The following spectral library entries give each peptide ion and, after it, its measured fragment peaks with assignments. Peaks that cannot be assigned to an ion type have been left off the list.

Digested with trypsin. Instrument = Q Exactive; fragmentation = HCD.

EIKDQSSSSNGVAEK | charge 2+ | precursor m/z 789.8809
129.102 100 y1-H2O
130.086 9 y1-NH3
147.113 19 y1
215.139 24 a2
243.135 7 b2
258.145 7 y2-H2O
276.156 8 y2
347.194 32 y3
468.244 20 b4-H2O
486.257 12 b4
503.279 9 y5
617.325 8 y6
659.805 7 y13-H2O++
668.823 45 y13++
704.365 10 y7
725.361 9 y14++
780.876 45 precursor-H2O++
878.422 16 y9
965.449 34 y10
1076.482 20 b10
1093.514 16 y11
1208.536 48 y12
1336.614 7 y13
Probability correct: 99%

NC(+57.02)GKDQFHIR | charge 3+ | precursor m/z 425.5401
101.072 6 imm Q
110.072 60 imm H
120.081 40 imm F
133.043 23 imm C(cam)
158.092 7 y1-NH3
175.119 51 y1
186.124 22 internal GK
213.135 23 y3++
244.093 8 internal DQ
247.086 7 a2
275.080 10 b2
286.669 7 y4++
288.202 51 y2
301.152 7 internal GKD
342.185 27 y5-NH3++
387.527 31 y9+++
408.212 33 y6++
443.170 7 b4-NH3
461.180 6 internal C(+57.02)GKD
463.747 7 y7-NH3++
472.261 17 y7++
492.254 11 y8-NH3++
500.770 100 y8++
571.778 6 y9-H2O++
580.785 45 y9++
683.361 13 y5-NH3
700.391 47 y5
798.392 11 y6-NH3
815.418 74 y6
Probability correct: 99%